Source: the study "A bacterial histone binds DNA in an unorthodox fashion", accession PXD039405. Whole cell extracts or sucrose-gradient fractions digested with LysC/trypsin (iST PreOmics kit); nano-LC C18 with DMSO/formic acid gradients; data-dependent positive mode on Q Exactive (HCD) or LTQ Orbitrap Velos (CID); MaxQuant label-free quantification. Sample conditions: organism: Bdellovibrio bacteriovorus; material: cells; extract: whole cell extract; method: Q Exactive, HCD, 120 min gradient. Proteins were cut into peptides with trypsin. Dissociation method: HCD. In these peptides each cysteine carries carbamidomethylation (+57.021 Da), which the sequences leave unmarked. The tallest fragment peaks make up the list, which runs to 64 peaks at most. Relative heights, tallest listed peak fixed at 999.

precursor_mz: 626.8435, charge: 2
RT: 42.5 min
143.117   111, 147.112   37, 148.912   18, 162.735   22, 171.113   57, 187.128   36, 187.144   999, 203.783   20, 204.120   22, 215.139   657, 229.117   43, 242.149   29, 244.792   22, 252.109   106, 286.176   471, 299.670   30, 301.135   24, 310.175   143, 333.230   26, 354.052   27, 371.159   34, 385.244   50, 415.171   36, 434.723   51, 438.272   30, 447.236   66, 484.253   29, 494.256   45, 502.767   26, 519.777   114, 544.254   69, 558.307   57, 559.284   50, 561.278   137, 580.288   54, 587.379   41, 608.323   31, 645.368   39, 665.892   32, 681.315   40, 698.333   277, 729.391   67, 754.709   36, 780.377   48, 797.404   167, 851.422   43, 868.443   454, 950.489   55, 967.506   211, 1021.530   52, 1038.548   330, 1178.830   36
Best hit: TLAVAVHNHYK (99%)
Chemical formula: C57H89N17O15
Calculated monoisotopic mass: 1251.6724 Da
Error: +0.0 ppm
Bonds covered: 9 of 10
Species: Bdellovibrio bacteriovorus
Residues whose order the peaks leave open: T1-L2
Peak labels:
| m/z | ion |
|---|---|
| 187.144 | a(2)+ |
| 215.139 | b(2)+ |
| 286.176 | b(3)+ |
| 868.443 | y(7)+ |
| 1038.548 | y(9)+ |
| 698.333 | y(5)+ |
| 967.506 | y(8)+ |
| 797.404 | y(6)+ |
| 310.175 | y(2)+ |
| 561.278 | y(4)+ |
| 519.777 | y(9)++ |
| 143.117 | AV-CO internal |
| 252.109 | HN internal |
| 544.254 | y(4)-NH3+ |
| 447.236 | y(3)+ |
| 171.113 | AV internal |
| 950.489 | y(8)-NH3+ |
| 1021.530 | y(9)-NH3+ |
| 434.723 | y(7)++ |
| 385.244 | b(4)+ |
| 780.377 | y(6)-NH3+ |
| 851.422 | y(7)-NH3+ |
| 681.315 | y(5)-NH3+ |
| 147.112 | y(1)+ |
| 415.171 | NHY internal |
| 438.272 | b(5)-H2O+ |
| 242.149 | AVA internal |
| 484.253 | y(8)++ |